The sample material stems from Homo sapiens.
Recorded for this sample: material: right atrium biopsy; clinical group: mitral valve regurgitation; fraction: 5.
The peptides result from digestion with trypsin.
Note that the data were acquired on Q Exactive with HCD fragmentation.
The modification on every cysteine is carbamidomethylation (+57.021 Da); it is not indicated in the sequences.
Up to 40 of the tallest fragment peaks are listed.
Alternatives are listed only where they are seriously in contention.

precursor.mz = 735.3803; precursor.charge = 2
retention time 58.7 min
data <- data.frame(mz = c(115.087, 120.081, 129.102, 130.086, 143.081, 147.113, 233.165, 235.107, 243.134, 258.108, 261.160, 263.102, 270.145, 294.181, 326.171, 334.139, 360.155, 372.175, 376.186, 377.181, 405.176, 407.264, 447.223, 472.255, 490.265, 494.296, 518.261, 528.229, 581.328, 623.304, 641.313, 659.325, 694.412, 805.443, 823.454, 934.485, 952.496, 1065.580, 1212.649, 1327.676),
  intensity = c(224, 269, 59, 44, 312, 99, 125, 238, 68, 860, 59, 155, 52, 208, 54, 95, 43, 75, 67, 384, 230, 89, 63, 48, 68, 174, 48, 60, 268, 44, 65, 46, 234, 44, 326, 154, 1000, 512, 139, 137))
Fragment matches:
147.113  y1
294.181  y2
407.264  y3
494.296  y4
581.328  y5
694.412  y6
823.454  y7
952.496  y8
1065.580  y9
1212.649  y10
1327.676  y11
143.081  b2
258.108  b3
405.176  b4
518.261  b5
129.102  y1-H2O
130.086  y1-NH3
805.443  y7-H2O
934.485  y8-H2O
115.087  a2
377.181  a4
490.265  a5
233.165  internal FI-CO
235.107  internal DF-CO
243.134  internal IE
261.160  internal FI
263.102  internal DF
334.139  internal ADF
372.175  internal IEE
376.186  internal DFI
447.223  internal ADFI
120.081  imm(F)
Candidates, best first:
1) AADFIEELSSLFK (0.99)
Calculated mass: 1468.7450 Da; Explained intensity: 94%; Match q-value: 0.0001; Protein's organism: Homo sapiens; Residues whose order the peaks leave open: none